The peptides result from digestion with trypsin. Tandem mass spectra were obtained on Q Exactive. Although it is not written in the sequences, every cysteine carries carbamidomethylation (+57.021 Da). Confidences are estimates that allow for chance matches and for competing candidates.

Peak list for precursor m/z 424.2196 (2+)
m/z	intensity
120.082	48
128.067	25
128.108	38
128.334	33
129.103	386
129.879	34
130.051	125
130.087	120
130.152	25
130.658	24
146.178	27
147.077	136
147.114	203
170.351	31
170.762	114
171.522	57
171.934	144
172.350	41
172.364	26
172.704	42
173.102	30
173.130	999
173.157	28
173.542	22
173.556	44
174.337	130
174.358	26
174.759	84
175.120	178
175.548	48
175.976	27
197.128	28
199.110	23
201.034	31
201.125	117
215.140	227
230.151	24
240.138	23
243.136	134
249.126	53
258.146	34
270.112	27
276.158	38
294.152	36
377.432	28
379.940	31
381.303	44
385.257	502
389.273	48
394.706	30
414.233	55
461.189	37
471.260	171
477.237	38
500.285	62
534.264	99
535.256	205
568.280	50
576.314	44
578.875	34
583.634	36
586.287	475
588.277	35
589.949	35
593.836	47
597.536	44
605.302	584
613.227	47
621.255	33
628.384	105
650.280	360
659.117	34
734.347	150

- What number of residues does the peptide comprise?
  Its length is 8 residues.

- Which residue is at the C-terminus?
  It is arginine (R).

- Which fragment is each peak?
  [(175.12, "y1+"), (215.14, "a2+"), (243.14, "b2+"), (294.15, "y6-H2O++"), (477.24, "y4+"), (534.26, "y5+"), (568.28, "b6-H2O+"), (586.29, "b6+"), (588.28, "y6-NH3+"), (605.30, "y6+"), (734.35, "y7+")]

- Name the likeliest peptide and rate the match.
  LEAGNTSR
Confidence: 0.99